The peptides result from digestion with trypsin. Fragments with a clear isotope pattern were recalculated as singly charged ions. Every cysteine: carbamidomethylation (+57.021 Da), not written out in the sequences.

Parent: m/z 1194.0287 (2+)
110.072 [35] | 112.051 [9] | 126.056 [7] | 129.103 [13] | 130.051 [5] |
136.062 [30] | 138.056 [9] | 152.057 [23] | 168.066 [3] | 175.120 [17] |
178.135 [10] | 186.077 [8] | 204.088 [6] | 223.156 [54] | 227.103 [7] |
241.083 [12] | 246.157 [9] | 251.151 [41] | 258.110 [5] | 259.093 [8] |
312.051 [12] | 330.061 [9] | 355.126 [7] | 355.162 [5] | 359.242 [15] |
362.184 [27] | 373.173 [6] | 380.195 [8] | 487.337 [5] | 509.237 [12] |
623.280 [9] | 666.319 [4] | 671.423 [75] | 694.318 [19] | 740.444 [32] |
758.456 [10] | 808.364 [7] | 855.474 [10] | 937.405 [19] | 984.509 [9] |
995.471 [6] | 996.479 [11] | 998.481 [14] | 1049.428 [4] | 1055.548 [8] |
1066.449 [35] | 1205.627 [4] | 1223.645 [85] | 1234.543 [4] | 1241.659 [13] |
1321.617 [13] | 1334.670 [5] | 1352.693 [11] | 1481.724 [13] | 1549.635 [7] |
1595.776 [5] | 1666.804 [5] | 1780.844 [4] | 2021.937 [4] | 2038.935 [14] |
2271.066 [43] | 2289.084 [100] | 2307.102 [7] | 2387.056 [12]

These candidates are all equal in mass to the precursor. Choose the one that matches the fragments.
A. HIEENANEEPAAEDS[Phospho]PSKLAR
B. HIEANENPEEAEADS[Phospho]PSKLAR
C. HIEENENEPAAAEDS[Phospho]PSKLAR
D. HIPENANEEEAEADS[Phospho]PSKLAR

The answer is A. Matching the b and y ions to the spectrum gives 16 for A, 11 for B, 11 for C and 8 for D.

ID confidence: firm
Peak annotations: 1223.645 (y12-H3PO4), 671.423 (y6), 223.156 (a2), 251.151 (b2), 110.072 (imm(H)), 1066.449 (b9), 740.444 (y7-H3PO4), 362.184 (b3-H2O), 937.405 (b8), 694.318 (b6), 175.120 (y1), 359.242 (y3), 2038.935 (y19-H3PO4), 1481.724 (y14-H3PO4), 1321.617 (y12), 509.237 (b4), 241.083 (int EE-H2O), 2387.056 (parent), 1352.693 (y13-H3PO4), 855.474 (y8-H3PO4), 984.509 (y9-H3PO4), 246.157 (y2), 623.280 (b5), 380.195 (b3), 1055.548 (y10-H3PO4), 259.093 (int EE), 808.364 (b7), 227.103 (int EP), 1549.635 (b14), 1666.804 (y16-H3PO4), 1595.776 (y15-H3PO4), 487.337 (y4), 666.319 (a6), 1049.428 (b9-NH3), 1780.844 (y17-H3PO4), 1234.543 (b11)